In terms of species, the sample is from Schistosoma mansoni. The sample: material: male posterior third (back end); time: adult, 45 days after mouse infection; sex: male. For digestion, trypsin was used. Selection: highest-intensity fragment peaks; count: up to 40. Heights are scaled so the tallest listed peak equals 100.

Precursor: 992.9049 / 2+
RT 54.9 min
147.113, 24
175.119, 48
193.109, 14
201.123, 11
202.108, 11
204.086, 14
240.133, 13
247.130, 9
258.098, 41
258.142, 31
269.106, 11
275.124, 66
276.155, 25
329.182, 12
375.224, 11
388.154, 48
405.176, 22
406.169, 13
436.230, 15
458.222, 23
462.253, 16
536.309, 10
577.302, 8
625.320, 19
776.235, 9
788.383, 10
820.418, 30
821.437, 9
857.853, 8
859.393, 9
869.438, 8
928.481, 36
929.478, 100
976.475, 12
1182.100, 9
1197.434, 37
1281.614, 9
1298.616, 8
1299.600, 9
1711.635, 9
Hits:
1) HHMMGETDEEYYSVEK | near certain
Modified residues: none
Chemical formula: C84H121N21O31S2
Stretches of unproven order: M4-E10
Annotation: 147.113 (y1); 247.130 (a2); 258.142 (y2-H2O); 275.124 (b2); 276.155 (y2); 375.224 (y3); 388.154 (b3-H2O); 406.169 (b3); 462.253 (y4); 625.320 (y5); 788.383 (y6); 1197.434 (b10)